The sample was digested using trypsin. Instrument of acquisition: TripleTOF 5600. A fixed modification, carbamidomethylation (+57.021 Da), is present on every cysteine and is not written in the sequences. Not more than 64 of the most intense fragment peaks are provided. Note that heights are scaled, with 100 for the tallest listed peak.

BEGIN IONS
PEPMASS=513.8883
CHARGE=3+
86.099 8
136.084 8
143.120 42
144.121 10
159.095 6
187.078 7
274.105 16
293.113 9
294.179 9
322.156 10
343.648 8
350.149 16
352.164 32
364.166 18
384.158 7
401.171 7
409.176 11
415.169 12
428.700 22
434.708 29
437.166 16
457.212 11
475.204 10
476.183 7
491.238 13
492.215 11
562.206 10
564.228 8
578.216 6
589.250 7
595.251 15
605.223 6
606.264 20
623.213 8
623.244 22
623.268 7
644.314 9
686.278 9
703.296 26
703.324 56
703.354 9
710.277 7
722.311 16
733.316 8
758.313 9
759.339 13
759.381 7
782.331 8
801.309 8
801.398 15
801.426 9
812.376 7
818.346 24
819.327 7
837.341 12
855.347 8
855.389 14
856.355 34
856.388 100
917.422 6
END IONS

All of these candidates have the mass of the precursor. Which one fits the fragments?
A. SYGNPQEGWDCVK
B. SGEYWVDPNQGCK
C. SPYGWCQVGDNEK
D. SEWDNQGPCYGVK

B, SGEYWVDPNQGCK.

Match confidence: high
Assignments:
703.324	y(6)
352.164	y(6)++
818.346	y(7)
623.244	b(5)
606.264	y(5)
364.166	y(3)
437.166	b(4)
274.105	b(3)
722.311	b(6)
595.251	a(5)
837.341	b(7)
492.215	y(4)
475.204	y(4)-NH3
801.309	y(7)-NH3
343.648	y(6)-NH3++
401.171	y(7)-NH3++
819.327	b(7)-H2O
589.250	y(5)-NH3
917.422	y(8)